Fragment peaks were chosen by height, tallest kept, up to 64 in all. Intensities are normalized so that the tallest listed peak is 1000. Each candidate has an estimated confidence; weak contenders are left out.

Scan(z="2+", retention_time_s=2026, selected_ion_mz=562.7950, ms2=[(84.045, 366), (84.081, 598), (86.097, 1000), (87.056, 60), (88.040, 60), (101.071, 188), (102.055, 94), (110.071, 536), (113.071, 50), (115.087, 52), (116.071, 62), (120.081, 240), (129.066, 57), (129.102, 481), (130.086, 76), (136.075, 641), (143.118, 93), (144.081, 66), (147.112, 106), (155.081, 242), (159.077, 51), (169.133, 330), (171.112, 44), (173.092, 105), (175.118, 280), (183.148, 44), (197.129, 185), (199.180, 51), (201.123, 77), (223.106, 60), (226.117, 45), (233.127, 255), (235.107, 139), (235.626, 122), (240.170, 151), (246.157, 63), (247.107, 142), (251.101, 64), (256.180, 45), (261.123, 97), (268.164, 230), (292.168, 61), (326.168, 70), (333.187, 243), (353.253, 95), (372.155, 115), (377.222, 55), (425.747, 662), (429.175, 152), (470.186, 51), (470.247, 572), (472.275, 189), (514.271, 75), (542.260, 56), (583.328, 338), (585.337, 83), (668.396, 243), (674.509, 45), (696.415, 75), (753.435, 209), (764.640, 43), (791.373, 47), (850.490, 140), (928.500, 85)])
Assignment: (-17.03)-QYPGLIHSAR
How sure: 99%
PTMs: cyclisation to pyroglutamate on the N-terminus
Calculated mass: 1123.5774 Da
Bonds covered: 8 of 9
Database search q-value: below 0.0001
Source protein: 4-aminobutyrate aminotransferase, mitochondrial-like (LOC113465284, A0A3Q0IL00)
Species: Diaphorina citri
Peak annotations: imm(L/I) 86.097, y8 2+ 425.747, imm(Y) 136.075, y4 470.247, imm(H) 110.071, a1 84.045, y5 583.328, y1 175.118, internal YP-CO 233.127, y3 333.187, internal PG 155.081, internal PGL 268.164, y7 753.435, imm(Q) 101.071, b4 429.175, a2 247.107, y8 850.490, b3 372.155, internal YP 261.123, internal GL-CO 143.118, y6 696.415, y2 246.157, y5 2+ 292.168, b5 542.260, y7 2+ 377.222, internal SA 159.077, internal GL 171.112

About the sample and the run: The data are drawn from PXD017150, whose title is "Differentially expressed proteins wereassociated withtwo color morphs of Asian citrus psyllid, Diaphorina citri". The material is from Diaphorina citri. The digestion used trypsin. The instrument used was Q Exactive.